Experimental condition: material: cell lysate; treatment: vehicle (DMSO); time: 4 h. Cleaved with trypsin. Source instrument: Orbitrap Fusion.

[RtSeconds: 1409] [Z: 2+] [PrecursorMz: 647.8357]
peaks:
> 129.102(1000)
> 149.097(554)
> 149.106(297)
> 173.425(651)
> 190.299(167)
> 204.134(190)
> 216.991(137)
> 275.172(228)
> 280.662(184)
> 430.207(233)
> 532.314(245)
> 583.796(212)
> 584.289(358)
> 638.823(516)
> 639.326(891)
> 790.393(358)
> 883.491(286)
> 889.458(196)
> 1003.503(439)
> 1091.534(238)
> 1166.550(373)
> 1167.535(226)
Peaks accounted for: 129.102 -> y1-H2O+, 639.326 -> parent-NH3++, 638.823 -> parent-H2O++, 1003.503 -> y9+, 1166.550 -> y10+, 790.393 -> y7+, 532.314 -> y5+, 1091.534 -> b9+, 275.172 -> y3+, 583.796 -> y10++, 889.458 -> y8+, 204.134 -> y2+
Proposed peptide: KYNVEEKEAGK
Conf.: 0.99
Mods: none
Theoretical neutral mass: 1293.6565 Da
Explained intensity: 61%
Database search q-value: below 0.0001
Protein: PTS fructose transporter subunit EIIC (WMQ36_17035, A0ABV1D8G1)
Location: 234-244
Measured neutral mass: 1293.657 Da
Stretches of unproven order: K7-E8, G10-K11